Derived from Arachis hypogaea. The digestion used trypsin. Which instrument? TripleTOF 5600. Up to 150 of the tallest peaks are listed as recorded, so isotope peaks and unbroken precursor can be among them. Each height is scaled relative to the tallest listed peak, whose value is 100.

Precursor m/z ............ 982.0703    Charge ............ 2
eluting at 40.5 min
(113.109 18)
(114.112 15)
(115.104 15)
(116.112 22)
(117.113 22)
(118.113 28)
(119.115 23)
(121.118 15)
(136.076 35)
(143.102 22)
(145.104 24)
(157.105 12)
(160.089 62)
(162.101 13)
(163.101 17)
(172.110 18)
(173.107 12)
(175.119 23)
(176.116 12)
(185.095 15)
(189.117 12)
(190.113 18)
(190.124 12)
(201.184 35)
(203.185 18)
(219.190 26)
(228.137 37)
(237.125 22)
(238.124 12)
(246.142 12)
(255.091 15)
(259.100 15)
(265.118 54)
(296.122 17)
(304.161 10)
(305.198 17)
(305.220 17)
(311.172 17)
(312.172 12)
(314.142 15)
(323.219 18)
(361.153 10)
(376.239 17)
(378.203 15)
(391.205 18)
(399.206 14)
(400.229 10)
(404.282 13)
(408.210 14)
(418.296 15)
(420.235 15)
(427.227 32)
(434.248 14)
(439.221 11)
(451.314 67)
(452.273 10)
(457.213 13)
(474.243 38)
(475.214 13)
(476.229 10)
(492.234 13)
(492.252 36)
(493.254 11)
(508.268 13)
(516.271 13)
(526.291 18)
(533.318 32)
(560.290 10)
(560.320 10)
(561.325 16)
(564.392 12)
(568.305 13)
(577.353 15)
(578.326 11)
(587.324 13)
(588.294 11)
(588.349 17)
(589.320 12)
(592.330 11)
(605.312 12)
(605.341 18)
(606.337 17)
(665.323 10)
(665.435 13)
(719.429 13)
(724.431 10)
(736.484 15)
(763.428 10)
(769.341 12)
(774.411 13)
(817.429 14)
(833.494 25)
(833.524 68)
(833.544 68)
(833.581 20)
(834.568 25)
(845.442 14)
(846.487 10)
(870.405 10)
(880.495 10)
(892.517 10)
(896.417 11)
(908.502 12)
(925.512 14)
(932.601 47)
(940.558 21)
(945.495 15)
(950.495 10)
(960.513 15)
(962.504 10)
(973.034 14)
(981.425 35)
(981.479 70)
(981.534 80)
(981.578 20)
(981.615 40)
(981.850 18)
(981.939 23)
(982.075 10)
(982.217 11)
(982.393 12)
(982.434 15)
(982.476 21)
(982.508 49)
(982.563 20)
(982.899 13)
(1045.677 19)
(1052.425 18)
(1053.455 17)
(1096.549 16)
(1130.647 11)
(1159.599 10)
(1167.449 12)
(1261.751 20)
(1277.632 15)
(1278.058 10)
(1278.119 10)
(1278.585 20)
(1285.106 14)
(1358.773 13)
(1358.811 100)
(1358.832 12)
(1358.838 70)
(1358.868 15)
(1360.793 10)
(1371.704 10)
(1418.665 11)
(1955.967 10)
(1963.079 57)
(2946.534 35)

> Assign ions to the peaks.
451.314 = y1, 564.392 = y2, 665.435 = y3, 736.484 = y4, 833.544 = y5, 932.601 = y6, 1045.677 = y7, 1261.751 = y9, 1358.811 = y10, 265.118 = b2, 378.203 = b3, 492.252 = b4, 605.341 = b5, 474.243 = b4-H2O, 475.214 = b4-NH3, 587.324 = b5-H2O, 588.294 = b5-NH3, 237.125 = a2, 982.075 = parent(2+), 136.076 = Imm-Y, 113.109 = reporter ion, 114.112 = reporter ion, 115.104 = reporter ion, 116.112 = reporter ion, 117.113 = reporter ion, 118.113 = reporter ion, 119.115 = reporter ion, 121.118 = reporter ion, 493.254 = b4 isotope

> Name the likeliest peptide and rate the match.
1. TYLNLPSEIVPATLK(itraq8) (confidence 0.99)

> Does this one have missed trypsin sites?
No missed cleavages.

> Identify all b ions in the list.
b2, b3, b4 and b5.

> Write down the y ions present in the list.
y1, y2, y3, y4, y5, y6, y7, y9 and y10.

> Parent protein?
Plectin/eS10 N-terminal domain-containing protein (Ahy_A03g012680, A0A445DU58), residues 78 to 92 (shared; other genes: 4).